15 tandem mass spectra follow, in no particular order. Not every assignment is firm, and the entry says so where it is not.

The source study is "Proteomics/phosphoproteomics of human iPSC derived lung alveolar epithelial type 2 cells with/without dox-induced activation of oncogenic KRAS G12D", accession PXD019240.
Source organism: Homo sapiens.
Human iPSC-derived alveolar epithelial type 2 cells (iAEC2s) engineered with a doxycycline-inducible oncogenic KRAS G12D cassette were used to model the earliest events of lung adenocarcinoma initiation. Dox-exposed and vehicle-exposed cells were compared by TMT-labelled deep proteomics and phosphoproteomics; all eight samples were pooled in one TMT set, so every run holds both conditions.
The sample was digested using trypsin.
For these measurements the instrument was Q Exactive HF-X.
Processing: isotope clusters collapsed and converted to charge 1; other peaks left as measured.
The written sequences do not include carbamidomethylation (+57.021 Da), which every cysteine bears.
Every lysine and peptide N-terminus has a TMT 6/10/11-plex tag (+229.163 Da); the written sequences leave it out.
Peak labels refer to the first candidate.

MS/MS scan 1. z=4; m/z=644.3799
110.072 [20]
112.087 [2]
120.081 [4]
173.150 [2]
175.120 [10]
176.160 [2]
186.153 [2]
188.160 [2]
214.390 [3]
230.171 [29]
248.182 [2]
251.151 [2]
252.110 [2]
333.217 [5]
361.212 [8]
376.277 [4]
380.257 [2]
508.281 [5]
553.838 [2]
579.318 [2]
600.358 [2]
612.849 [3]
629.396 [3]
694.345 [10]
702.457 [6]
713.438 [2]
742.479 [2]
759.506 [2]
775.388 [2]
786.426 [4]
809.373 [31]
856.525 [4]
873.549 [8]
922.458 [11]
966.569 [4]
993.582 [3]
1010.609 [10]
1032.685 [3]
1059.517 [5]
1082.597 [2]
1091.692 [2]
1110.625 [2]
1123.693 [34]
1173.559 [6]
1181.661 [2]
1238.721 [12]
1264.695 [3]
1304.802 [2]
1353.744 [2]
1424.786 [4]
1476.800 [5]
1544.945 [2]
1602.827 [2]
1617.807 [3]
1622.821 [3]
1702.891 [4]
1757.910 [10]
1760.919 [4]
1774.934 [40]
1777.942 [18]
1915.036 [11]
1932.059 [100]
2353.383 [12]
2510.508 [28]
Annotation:
376.277	y1 +K
1032.685	y5
702.457	b2 +KD
966.569	b4 +YT
1110.625	b6 +SG
1181.661	b7 +A
1544.945	y11-CH4SO
1264.695	b8-CH4SO
230.171	intact tag
Putative peptide: KDYTSGAM[Oxidation]LTGELKK (confidence 0.90)
Error: -0.2 ppm

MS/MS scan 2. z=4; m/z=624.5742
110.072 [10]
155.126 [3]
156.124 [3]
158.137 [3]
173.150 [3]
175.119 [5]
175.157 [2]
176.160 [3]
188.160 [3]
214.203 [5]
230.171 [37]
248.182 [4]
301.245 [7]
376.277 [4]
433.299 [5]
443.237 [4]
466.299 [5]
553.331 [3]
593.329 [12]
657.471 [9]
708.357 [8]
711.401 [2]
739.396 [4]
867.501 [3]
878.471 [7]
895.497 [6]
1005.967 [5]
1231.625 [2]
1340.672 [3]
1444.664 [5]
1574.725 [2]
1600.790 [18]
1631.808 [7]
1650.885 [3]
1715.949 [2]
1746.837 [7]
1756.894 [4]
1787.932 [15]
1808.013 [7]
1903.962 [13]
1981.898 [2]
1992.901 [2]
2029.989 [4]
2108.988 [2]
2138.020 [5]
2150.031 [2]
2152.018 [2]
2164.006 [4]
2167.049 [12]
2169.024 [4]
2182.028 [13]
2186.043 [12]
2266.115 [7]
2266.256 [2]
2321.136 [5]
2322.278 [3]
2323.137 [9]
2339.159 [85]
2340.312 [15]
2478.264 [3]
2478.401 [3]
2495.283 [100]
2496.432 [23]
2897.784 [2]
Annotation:
376.277	y1 +K
433.299	y2 +G
593.329	y3 +C
708.357	y4 +D
1340.672	y7 +KCD
1600.790	y9 +PY
1756.894	y10 +R
2029.989	y13 +SGE
2167.049	y14 +H
466.299	b2 +VH
553.331	b3 +S
739.396	b5 +GE
895.497	b6 +R
1787.932	b11
2150.031	y14-NH3
878.471	b6-NH3
301.245	a1
711.401	a5
867.501	a6
2495.283	parent
110.072	immonium H
230.171	intact tag
Putative peptide: VHSGERPYKCDDCGK (confidence 0.99)
Error: +0.5 ppm

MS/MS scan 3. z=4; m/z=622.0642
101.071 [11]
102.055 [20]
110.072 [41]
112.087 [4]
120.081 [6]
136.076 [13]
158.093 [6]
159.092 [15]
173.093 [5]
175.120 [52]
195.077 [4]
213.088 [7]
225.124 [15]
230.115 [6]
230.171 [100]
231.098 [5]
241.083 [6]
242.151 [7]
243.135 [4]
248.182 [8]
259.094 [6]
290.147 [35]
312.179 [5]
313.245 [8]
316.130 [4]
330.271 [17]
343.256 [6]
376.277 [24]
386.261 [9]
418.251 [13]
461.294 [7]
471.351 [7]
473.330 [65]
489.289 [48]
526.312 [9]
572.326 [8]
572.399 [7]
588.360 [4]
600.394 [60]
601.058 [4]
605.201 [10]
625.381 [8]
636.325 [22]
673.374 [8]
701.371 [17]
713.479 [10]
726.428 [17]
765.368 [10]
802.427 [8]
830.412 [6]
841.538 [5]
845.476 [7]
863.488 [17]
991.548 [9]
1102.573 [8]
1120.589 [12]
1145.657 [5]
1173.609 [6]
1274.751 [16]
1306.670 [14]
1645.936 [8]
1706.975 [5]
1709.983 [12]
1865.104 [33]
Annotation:
175.120	y1 +R
312.179	y2 +H
526.312	y4 +TL
625.381	y5 +V
726.428	y6 +T
863.488	y7 +H
991.548	y8 +Q
1120.589	y9 +E
1306.670	y10 +W
418.251	b2 +ST
489.289	b3 +A
636.325	b4 +M[Oxidation]
765.368	b5 +E
158.093	y1-NH3
845.476	y7-H2O
1102.573	y9-H2O
701.371	y11-H2O++
572.326	b4-CH4SO
830.412	b6-CH4SO
461.294	a3
101.071	immonium Q
102.055	immonium E
110.072	immonium H
112.087	immonium R-NH3
159.092	immonium W
230.171	intact tag
Putative peptide: STAM[Oxidation]EETAIWEQHTVTLHR (confidence 0.99)
Error: +0.3 ppm

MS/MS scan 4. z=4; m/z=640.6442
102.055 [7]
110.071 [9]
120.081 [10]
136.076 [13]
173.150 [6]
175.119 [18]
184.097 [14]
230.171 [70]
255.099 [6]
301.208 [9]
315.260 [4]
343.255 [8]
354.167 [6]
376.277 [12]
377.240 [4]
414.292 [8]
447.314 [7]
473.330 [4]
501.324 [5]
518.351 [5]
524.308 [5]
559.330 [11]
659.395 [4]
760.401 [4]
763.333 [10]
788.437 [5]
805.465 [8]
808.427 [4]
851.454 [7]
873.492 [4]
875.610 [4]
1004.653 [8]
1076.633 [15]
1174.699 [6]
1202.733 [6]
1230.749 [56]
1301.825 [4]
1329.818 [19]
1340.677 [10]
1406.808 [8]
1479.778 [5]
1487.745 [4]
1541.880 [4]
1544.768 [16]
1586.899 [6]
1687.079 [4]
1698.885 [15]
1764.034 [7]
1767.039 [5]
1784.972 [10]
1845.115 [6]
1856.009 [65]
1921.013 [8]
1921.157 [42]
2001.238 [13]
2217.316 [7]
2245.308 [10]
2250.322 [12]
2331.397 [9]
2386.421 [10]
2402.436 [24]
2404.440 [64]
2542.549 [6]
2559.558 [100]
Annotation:
376.277	y1 +K
447.314	y2 +A
518.351	y3 +A
875.610	y4 +K
1004.653	y5 +E
1687.079	y9
2001.238	y12 +SNL
2217.316	y14 +TD
343.255	b1 +L
559.330	b3 +TD
760.401	b5 +SN
873.492	b6 +L
1230.749	b7 +K
1329.818	b8 +V
501.324	y3-NH3
315.260	a1
1301.825	a8
2559.558	parent
102.055	immonium E
230.171	intact tag
Putative peptide: LTDSNLKVPEEKAAK (confidence 0.99)
Error: +0.9 ppm

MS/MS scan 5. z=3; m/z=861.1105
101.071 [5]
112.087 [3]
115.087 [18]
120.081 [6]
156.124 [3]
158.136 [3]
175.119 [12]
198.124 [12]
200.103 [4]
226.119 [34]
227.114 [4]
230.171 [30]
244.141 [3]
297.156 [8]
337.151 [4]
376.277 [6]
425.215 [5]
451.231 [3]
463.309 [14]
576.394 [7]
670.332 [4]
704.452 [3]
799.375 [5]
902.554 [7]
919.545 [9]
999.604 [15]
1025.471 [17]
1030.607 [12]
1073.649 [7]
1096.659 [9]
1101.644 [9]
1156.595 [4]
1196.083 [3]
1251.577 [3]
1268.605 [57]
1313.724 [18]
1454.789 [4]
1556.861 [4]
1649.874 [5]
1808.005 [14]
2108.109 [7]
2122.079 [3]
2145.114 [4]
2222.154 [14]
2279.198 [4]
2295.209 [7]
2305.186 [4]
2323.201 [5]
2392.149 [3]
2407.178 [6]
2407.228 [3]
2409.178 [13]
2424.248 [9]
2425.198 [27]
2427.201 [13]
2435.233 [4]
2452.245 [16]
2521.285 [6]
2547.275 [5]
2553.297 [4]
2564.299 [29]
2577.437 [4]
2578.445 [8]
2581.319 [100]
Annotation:
175.119	y1 +R
670.332	y5
799.375	y6 +E
1025.471	y8 +PE
1268.605	y10 +SR
1030.607	b5
1101.644	b6 +A
1313.724	b8 +PD
1556.861	b10 +SR
2407.228	b17
244.141	y2-H2O
1251.577	y10-NH3
1073.649	a6
2581.319	parent
101.071	immonium Q
112.087	immonium R-NH3
120.081	immonium F
230.171	intact tag
Putative peptide: SKNQNAPDSRPEENFFSR (confidence 0.90)
Error: +0.4 ppm

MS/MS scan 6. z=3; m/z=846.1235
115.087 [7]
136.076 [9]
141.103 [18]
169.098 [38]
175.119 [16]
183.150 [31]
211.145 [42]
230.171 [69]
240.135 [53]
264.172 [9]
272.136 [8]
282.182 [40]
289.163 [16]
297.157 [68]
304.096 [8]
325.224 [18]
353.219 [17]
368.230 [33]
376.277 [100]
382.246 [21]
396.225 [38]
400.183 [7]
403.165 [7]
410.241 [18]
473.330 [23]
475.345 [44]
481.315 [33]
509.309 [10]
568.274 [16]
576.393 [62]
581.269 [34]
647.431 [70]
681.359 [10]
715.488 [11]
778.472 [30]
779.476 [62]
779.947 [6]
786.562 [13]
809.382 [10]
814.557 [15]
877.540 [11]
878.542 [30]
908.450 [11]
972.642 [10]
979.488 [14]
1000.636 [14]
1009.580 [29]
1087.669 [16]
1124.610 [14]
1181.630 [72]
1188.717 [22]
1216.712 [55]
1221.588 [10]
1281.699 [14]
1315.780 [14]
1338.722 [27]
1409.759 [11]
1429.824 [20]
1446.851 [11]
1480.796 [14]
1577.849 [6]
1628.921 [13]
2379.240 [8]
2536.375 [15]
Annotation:
175.119	y1 +R
289.163	y2 +N
581.269	y4 +YE
809.382	y6 +LD
908.450	y7 +V
979.488	y8 +A
1221.588	y10 +NQ
715.488	b2 +QK
814.557	b3 +V
1000.636	b4 +W
1087.669	b5 +S
1216.712	b6 +E
1315.780	b7 +V
1429.824	b8 +N
1628.921	b10 +QA
1124.610	b15++
1181.630	b16++ +N
272.136	y2-NH3
786.562	a3
972.642	a4
1188.717	a6
2536.375	parent
403.165	internal WSE
136.076	immonium Y
230.171	intact tag
Putative peptide: QKVWSEVNQAVLDYENR (confidence 0.99)
Error: -0.0 ppm

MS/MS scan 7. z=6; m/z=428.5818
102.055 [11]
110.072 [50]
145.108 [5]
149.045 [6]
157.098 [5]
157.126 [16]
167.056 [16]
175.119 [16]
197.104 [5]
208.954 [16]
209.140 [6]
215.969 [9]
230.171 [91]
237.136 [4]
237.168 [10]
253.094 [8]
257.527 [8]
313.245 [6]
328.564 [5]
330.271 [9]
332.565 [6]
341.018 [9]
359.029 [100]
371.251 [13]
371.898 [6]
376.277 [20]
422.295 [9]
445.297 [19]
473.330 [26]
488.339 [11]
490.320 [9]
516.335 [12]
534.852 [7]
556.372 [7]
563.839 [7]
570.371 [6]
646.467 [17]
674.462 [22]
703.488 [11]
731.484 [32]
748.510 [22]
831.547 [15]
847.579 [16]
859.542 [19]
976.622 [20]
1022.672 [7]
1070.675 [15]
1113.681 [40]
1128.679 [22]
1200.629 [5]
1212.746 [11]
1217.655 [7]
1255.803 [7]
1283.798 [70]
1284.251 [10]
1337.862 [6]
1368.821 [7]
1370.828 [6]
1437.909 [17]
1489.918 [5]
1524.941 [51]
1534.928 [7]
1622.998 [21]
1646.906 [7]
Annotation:
376.277	y1 +K
490.320	y2 +N
847.579	y3 +K
976.622	y4 +E
1113.681	y5 +H
371.898	y5+++
1212.746	y6 +V
674.462	b2 +SK
731.484	b3 +G
859.542	b4 +Q
1217.655	b7 +END
1200.629	b7-NH3
646.467	a2
703.488	a3
831.547	a4
102.055	immonium E
110.072	immonium H
230.171	intact tag
Putative peptide: SKGQENDHVHEKNK (confidence 0.99)
Error: +1.4 ppm

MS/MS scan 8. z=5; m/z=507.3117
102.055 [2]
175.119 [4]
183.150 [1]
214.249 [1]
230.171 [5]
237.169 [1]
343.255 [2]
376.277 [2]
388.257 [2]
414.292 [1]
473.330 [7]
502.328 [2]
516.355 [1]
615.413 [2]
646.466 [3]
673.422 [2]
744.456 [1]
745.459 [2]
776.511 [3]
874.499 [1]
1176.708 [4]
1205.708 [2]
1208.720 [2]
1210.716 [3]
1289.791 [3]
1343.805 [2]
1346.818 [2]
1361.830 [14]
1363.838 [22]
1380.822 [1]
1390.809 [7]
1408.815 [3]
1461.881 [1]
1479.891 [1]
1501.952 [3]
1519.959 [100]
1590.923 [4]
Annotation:
376.277	y1 +K
473.330	y2 +P
237.169	y2++
414.292	b2 +AL
1210.716	b8
1408.815	b10 +PT
1361.830	y12-H2O
1390.809	b10-H2O
1590.923	b12-H2O
1380.822	a10
230.171	intact tag
Putative peptide: ALKMHGGGPTVTAGLPLPK (confidence 0.90)
Error: -0.4 ppm

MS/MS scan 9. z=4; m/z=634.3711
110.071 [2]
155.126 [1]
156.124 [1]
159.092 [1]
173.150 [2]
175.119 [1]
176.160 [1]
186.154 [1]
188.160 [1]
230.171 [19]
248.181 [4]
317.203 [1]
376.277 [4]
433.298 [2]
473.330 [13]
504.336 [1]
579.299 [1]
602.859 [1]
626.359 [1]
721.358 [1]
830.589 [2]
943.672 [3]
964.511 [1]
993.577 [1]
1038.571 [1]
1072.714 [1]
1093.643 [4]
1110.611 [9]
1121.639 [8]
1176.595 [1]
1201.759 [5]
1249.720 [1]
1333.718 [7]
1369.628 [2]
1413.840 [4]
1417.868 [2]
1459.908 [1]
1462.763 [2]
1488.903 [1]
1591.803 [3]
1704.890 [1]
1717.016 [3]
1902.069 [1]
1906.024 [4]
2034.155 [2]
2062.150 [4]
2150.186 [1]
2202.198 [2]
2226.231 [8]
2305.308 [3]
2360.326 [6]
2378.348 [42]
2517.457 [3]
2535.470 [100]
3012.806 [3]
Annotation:
376.277	y1 +K
473.330	y2 +P
830.589	y3 +K
943.672	y4 +L
1072.714	y5 +E
1201.759	y6 +E
1413.840	y8 +PD
579.299	b3 +GYE
993.577	b5 +KG
1121.639	b6 +Q
1333.718	b8 +PD
1462.763	b9 +E
1591.803	b10 +E
1704.890	b11 +L
2062.150	b12 +K
1093.643	a6
2034.155	a12
230.171	intact tag
Putative peptide: GYEKGQPDEELKPK (confidence 0.99)
Error: -0.4 ppm

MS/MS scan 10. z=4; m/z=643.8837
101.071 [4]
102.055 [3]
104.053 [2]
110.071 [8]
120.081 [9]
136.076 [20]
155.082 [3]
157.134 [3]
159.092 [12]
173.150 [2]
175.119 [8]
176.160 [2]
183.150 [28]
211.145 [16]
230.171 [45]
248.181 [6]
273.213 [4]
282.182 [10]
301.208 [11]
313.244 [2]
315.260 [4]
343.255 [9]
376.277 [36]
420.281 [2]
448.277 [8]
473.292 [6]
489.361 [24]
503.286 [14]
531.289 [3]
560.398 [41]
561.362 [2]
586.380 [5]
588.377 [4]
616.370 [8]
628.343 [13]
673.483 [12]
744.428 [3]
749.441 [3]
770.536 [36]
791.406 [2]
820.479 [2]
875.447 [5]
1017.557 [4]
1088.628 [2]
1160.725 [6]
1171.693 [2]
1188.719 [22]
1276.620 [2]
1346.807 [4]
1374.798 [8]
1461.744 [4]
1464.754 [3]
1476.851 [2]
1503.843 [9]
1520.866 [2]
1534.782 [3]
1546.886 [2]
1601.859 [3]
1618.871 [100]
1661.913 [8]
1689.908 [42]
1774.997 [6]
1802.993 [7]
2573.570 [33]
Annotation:
376.277	y1 +K
489.361	y2 +L
560.398	y3 +A
673.483	y4 +L
770.536	y5 +P
343.255	b1 +L
503.286	b2 +C
616.370	b3 +I
744.428	b4 +Q
1188.719	b6 +SK
1374.798	b7 +W
1503.843	b8 +E
1618.871	b9 +D
1689.908	b10 +A
1802.993	b11 +I
1171.693	b6-NH3
315.260	a1
588.377	a3
1160.725	a6
1346.807	a7
1661.913	a10
1774.997	a11
183.150	internal IP-CO
211.145	internal IP
282.182	internal AIP
101.071	immonium Q
102.055	immonium E
159.092	immonium W
230.171	intact tag
Putative peptide: LCIQSKWEDAIPLALK (confidence 0.99)
Error: -0.4 ppm

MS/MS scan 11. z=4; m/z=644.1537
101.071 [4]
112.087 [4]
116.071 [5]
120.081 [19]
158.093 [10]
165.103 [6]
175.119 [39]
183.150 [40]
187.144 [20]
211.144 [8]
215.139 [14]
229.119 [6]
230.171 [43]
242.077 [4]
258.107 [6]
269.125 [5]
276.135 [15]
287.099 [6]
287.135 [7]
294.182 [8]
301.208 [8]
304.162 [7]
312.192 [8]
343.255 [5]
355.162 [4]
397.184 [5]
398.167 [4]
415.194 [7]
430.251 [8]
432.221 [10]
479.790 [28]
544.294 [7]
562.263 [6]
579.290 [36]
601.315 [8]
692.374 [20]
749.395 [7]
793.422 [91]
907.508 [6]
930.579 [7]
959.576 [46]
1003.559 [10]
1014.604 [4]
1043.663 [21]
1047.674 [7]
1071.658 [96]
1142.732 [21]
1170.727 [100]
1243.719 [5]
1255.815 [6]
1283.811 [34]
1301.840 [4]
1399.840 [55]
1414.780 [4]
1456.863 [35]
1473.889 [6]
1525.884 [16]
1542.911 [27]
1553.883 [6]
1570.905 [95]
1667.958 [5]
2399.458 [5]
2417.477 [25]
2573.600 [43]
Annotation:
175.119	y1 +R
1047.674	y7
343.255	b1 +I
2399.458	b16
158.093	y1-NH3
2573.600	parent
101.071	immonium Q
112.087	immonium R-NH3
230.171	intact tag
Putative peptide: IVNALKSQVDKLTLTSR (confidence 0.60); else something unlisted (confidence 0.40)

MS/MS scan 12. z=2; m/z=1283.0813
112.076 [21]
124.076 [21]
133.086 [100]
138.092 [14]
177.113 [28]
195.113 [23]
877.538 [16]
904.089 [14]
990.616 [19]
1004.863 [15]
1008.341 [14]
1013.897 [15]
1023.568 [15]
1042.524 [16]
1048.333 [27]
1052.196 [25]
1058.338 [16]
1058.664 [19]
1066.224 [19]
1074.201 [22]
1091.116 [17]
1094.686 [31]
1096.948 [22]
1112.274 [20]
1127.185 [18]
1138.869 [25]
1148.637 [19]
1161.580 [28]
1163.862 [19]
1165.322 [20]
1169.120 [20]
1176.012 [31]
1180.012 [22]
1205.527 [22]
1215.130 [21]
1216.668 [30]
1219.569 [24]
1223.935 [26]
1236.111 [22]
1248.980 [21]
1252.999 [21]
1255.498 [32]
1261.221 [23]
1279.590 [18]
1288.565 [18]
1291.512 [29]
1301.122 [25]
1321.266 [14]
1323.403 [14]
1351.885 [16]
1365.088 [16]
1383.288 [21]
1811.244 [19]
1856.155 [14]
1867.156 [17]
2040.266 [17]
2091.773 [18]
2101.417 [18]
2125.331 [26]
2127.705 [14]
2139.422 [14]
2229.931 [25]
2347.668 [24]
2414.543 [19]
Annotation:
1279.590	y10
Putative peptide: EREHCDTEGEADDFDPGK (confidence 0.60); else something unlisted (confidence 0.40)

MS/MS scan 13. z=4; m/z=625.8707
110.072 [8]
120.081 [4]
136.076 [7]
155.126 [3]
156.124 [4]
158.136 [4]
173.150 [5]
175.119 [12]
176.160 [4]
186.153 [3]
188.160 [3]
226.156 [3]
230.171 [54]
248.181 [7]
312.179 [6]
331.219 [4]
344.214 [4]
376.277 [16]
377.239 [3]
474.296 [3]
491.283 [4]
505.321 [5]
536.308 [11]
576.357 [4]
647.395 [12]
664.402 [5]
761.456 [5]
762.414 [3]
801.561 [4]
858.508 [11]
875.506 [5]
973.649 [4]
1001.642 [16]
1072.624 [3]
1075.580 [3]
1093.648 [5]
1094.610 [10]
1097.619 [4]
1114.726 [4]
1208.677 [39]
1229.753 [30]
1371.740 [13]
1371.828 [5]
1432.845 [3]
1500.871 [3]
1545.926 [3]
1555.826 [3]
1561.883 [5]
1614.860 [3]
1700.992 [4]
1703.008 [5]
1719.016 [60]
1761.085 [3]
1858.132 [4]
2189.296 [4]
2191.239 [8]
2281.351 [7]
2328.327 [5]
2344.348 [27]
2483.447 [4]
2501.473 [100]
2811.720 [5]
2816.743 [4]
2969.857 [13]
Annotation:
175.119	y1 +R
312.179	y2 +H
344.214	b1 +N
491.283	b2 +F
2189.296	b13
110.072	immonium H
120.081	immonium F
230.171	intact tag
Putative peptide: NFVSQELKGLKQEHR (confidence 0.90)
Error: +0.3 ppm

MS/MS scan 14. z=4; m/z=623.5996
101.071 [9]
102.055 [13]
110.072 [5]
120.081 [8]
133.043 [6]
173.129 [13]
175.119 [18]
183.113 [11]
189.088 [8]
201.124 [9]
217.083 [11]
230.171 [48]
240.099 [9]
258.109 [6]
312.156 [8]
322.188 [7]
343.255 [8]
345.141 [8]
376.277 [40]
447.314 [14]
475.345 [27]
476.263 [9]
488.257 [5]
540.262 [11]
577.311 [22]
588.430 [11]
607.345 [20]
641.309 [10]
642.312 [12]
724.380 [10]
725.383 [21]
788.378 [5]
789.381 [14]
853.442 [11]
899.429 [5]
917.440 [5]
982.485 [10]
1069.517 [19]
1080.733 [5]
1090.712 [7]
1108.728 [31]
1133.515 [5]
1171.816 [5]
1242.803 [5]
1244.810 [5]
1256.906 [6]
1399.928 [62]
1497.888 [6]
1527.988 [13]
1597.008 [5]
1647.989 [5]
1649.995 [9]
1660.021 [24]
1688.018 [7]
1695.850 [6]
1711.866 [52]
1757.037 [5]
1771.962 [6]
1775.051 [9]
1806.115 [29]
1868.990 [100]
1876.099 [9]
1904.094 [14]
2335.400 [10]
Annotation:
376.277	y1 +K
447.314	y2 +A
607.345	y3 +C
343.255	b1 +I
1108.728	b6
1497.888	b9 +PYE
1771.962	b11 +CN
1090.712	b6-H2O
1080.733	a6
102.055	immonium E
110.072	immonium H
133.043	immonium C(cam)
230.171	intact tag
Putative peptide: IHTGIKPYECNICAK (confidence 0.90)
Error: -0.1 ppm

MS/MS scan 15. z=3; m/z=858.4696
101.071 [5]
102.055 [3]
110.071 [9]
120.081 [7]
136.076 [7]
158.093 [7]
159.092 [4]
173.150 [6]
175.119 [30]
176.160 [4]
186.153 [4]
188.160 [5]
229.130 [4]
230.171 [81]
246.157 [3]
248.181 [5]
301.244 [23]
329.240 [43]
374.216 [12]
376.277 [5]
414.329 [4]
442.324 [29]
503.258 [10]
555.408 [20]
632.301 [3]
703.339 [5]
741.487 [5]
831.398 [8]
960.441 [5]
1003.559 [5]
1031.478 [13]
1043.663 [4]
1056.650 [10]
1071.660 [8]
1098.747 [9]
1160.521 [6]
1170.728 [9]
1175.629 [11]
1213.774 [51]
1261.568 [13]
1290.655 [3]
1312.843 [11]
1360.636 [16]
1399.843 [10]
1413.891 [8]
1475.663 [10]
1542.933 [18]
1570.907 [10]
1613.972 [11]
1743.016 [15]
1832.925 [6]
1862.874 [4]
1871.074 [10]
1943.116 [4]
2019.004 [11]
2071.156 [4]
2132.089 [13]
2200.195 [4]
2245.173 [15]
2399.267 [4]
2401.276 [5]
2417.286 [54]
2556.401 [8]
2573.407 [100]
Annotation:
175.119	y1 +R
246.157	y2 +A
374.216	y3 +Q
503.258	y4 +E
632.301	y5 +E
703.339	y6 +A
831.398	y7 +Q
960.441	y8 +E
1031.478	y9 +A
1160.521	y10 +E
1261.568	y11 +T
1360.636	y12 +V
1475.663	y13 +D
1832.925	y14 +K
2019.004	y15 +W
2132.089	y16 +L
2245.173	y17 +I
329.240	b1 +V
442.324	b2 +I
555.408	b3 +L
741.487	b4 +W
1098.747	b5 +K
1213.774	b6 +D
1312.843	b7 +V
1413.891	b8 +T
1542.933	b9 +E
1613.972	b10 +A
1743.016	b11 +E
1871.074	b12 +Q
2071.156	b14 +AE
2200.195	b15 +E
158.093	y1-NH3
229.130	y2-NH3
301.244	a1
414.329	a2
2573.407	parent
101.071	immonium Q
102.055	immonium E
159.092	immonium W
230.171	intact tag
Putative peptide: VILWKDVTEAEQAEEQAR (confidence 0.99)
Error: -1.3 ppm